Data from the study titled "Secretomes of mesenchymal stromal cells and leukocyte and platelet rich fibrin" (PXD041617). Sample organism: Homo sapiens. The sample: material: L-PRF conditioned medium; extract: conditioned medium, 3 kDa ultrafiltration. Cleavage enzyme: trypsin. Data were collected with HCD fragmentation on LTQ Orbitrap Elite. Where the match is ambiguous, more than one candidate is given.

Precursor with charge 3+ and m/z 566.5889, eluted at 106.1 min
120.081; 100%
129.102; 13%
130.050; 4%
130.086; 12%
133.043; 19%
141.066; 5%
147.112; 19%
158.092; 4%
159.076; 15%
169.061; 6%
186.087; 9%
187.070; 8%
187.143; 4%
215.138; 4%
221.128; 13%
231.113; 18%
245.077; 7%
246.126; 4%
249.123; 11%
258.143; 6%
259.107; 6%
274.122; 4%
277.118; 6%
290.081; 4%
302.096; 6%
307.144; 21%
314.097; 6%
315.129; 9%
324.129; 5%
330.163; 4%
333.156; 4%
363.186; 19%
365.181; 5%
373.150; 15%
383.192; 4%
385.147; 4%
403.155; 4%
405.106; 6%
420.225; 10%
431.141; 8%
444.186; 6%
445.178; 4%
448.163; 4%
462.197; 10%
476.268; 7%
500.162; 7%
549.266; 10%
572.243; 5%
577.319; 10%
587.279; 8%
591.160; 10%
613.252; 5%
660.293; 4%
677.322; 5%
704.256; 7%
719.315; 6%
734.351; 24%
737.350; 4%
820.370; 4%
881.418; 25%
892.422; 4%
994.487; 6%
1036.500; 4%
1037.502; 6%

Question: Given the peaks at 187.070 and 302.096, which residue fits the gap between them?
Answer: Measured gap 115.026 versus residue mass 115.027: a match to aspartate (D).

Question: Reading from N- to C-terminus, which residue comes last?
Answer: Lysine [K].

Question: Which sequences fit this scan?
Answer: DADEC(+57.02)LLFGQEIC(+57.02)K 0.99

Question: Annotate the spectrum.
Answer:
120.081 Imm-F
129.102 y1-H2O+
130.086 y1-NH3+
133.043 Imm-C(cam)
147.112 y1+
158.092 internal GQ-CO
159.076 a2+
169.061 b2-H2O+
186.087 internal GQ
187.070 b2+
245.077 internal DE
246.126 internal C(+57.02)L-CO
274.122 internal C(+57.02)L
290.081 internal EC(+57.02)
302.096 b3+
307.144 y2+
315.129 internal GQE
330.163 y5-H2O++
333.156 internal FGQ
405.106 internal DEC(+57.02)
420.225 y3+
431.141 b4+
549.266 y4+
591.160 b5+
660.293 y5-NH3+
677.322 y5+
704.256 b6+
734.351 y6+
881.418 y7+
994.487 y8+
Another precursor seems to contribute: EFNAETFTFHADIC(+57.02)TLSEK [z=4] - b2+ 277.118, y3+ 363.186, b4+ 462.197, y4+ 476.268, y5+ 577.319, y6+ 737.350